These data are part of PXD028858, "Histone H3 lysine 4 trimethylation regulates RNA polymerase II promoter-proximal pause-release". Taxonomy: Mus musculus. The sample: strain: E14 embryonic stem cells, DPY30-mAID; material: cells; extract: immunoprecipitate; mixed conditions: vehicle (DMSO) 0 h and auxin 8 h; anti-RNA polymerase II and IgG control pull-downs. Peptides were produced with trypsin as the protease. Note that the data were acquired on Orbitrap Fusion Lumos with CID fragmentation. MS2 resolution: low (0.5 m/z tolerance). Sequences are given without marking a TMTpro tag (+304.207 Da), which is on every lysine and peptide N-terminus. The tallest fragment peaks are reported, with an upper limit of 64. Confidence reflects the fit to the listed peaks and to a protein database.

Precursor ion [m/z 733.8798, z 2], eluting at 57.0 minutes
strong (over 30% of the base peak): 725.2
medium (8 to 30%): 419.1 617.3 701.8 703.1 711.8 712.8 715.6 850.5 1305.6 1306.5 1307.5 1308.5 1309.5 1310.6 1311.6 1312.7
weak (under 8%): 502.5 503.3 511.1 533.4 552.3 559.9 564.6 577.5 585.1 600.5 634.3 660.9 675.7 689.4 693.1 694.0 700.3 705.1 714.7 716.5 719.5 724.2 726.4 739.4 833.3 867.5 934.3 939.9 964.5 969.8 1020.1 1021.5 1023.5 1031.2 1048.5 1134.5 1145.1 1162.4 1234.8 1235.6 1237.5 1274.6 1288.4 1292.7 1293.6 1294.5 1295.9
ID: NNTSENGLTGR - secure, 99%
Monoisotopic mass: 1465.7446 Da | Precursor mass error: +0.3 ppm | Matched intensity: 38% | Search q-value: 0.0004 | Source protein: General transcription factor 3C polypeptide 1 (Gtf3c1, Q8K284) | Position in protein: 1139-1149 | Taxon: Mus musculus | Stretches of unproven order: S4-E5, T9-G10
Matched peaks: 419.1 [b1], 503.3 [y5], 533.4 [b2], 617.3 [y6 or b3-NH3], 634.3 [b3], 703.1 [b4-H2O], 725.2 [p-H2O^2+], 850.5 [b5], 934.3 [y9], 964.5 [b6], 1021.5 [b7], 1048.5 [y10], 1134.5 [b8], 1274.6 [b10-H2O], 1292.7 [b10], 1293.6 [b10 isotope]